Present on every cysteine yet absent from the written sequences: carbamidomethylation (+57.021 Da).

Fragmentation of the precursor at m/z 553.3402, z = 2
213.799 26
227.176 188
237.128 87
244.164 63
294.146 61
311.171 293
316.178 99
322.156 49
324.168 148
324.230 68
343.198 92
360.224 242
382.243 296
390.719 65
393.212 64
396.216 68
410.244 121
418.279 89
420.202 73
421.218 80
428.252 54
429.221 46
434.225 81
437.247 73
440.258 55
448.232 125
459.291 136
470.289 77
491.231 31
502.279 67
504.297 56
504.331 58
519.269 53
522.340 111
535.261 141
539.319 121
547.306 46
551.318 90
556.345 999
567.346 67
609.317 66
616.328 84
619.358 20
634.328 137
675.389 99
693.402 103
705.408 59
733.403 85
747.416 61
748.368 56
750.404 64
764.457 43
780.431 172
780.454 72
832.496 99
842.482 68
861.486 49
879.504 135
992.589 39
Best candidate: ILVSHPVNVK
Assignment confidence: 0.99
Modifications: none; Molecular formula: C51H88N14O13; Monoisotopic mass: 1104.6655 Da; Precursor error: +0.3 ppm; Intensity explained: 51%; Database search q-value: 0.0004; Neutral mass: 1104.666 Da; Residues whose order the peaks leave open: N8-K10
What each peak is: 227.18 is b2, 311.17 is int. PVN, 324.17 is int. VSH, 343.20 is y3-NH3, 360.22 is y3, 390.72 is y7 2+, 421.22 is int. VSHP, 437.25 is int. LVSH, 440.26 is y8 2+, 448.23 is int. HPVN, 459.29 is y4, 539.32 is y5-NH3, 556.35 is y5, 693.40 is y6, 780.43 is y7, 842.48 is b8-H2O, 861.49 is y8-H2O, 879.50 is y8, 992.59 is y9

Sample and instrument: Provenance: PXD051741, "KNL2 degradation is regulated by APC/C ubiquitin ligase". Sample species: Arabidopsis thaliana. Conditions of this sample: extract: IgG bead affinity purification, in-gel tryptic digest. The protease here was trypsin. Note that the instrument was maXis.